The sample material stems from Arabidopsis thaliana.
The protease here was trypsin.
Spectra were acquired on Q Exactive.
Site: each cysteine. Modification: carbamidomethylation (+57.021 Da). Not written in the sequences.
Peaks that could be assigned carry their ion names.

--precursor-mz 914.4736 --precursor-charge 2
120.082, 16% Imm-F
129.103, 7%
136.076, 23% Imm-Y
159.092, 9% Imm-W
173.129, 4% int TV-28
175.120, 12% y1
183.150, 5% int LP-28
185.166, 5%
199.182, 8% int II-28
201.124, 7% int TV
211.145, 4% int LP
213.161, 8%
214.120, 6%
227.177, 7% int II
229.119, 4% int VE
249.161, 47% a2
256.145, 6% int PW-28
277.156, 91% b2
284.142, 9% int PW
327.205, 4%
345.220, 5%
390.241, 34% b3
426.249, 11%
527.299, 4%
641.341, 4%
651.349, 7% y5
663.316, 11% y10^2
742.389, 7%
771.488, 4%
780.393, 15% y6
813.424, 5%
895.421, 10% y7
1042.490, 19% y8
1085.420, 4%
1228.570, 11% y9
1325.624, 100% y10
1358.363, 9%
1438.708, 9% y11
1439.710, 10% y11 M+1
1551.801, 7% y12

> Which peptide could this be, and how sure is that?
YIILPWFDEFTVER, probability 99%

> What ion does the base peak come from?
The peak at m/z 1325.624 comes from y10, that is, the last 10 residues (PWFDEFTVER), charge 1+.

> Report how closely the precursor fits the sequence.
By calculation the m/z is 914.4694, which means an error of +4.6 ppm.